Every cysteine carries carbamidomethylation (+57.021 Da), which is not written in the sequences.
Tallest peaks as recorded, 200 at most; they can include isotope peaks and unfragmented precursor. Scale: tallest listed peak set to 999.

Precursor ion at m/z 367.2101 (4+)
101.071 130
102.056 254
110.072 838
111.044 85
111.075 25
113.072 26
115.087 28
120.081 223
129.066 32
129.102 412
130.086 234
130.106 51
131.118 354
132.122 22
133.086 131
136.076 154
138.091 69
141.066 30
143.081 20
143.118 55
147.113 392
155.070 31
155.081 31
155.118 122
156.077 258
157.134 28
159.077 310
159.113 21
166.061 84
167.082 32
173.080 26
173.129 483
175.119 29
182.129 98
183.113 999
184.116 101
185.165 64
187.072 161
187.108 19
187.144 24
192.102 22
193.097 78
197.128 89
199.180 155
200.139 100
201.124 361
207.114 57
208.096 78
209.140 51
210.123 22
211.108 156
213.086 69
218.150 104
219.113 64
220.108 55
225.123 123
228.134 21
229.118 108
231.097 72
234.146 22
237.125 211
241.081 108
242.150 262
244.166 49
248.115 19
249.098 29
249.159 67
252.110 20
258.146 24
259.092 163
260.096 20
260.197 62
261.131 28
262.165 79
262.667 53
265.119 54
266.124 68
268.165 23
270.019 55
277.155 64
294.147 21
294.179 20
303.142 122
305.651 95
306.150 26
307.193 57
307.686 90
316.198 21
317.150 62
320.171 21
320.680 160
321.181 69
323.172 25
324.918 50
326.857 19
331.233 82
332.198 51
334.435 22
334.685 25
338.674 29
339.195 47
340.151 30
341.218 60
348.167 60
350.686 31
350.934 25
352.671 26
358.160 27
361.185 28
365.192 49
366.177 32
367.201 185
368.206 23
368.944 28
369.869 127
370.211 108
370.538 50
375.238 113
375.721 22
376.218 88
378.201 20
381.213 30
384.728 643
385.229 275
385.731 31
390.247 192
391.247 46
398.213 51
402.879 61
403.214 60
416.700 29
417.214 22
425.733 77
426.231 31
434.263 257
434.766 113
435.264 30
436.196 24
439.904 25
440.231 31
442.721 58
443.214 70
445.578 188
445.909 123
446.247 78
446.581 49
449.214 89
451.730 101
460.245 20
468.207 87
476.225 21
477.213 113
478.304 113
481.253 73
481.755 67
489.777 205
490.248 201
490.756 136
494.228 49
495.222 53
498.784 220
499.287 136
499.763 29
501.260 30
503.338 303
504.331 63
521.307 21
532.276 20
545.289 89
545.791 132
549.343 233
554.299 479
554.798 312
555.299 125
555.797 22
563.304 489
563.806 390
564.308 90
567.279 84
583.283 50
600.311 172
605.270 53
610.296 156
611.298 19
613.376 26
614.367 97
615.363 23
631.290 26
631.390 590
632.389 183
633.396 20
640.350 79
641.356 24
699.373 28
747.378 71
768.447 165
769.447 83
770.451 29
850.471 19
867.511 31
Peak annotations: y1 +K (147.113), y3 +SR (390.247), y5 +QL (631.390), y5++ (316.198), y6 +H (768.447), y6++ (384.728), y7 +V (867.511), y7++ (434.263), y8++ +E (498.784), y9++ +E (563.304), b2 +LQ (242.150), b3 +V (341.218), y1-H2O (129.102), y1-NH3 (130.086), y5-H2O (613.376), y5-NH3 (614.367), y5-H2O++ (307.193), y5-NH3++ (307.686), y6-H2O++ (375.721), y6-NH3++ (376.218), y8-H2O++ (489.777), y9-H2O++ (554.299), b2-NH3 (225.123), internal-VEE-H2O (340.151), internal-EVH-H2O (348.167), internal-VEE (358.160), internal-VHQ (365.192), internal-EVH (366.177), internal-EEVH (495.222), Imm-Q (101.071), Imm-E (102.056), Imm-H (110.072), Imm-H isotope (111.075), y1-H2O isotope (130.106), y6++ isotope (385.229), y6++ 2nd isotope (385.731), y3 isotope (391.247), y7++ isotope (434.766), y7++ 2nd isotope (435.264), y8++ isotope (499.287), y9-H2O++ isotope (554.798), y9-H2O++ 2nd isotope (555.299), y9-H2O++ 3rd isotope (555.797), y9++ isotope (563.806), y9++ 2nd isotope (564.308), y5 isotope (632.389), y5 2nd isotope (633.396), y6 isotope (769.447), y6 2nd isotope (770.451)
Interpretation: LQVEEVHQLSRK 99%
Modifications: none | Calculated mass: 1464.8049 Da | Share of listed intensity explained: 41% | Protein match: Diablo IAP-binding mitochondrial protein (DIABLO, Q9NR28) | Position in protein: 192-203 | Observed mass: 1464.811 Da | Order not shown by the fragments: L1-Q2, Q8-L9, S10-R11

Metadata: Species of origin: Homo sapiens. Experimental condition: material: colorectal tissue, microdissected cells (FFPE); clinical group: adenoma. The protease here was trypsin. Fragmentation method: HCD.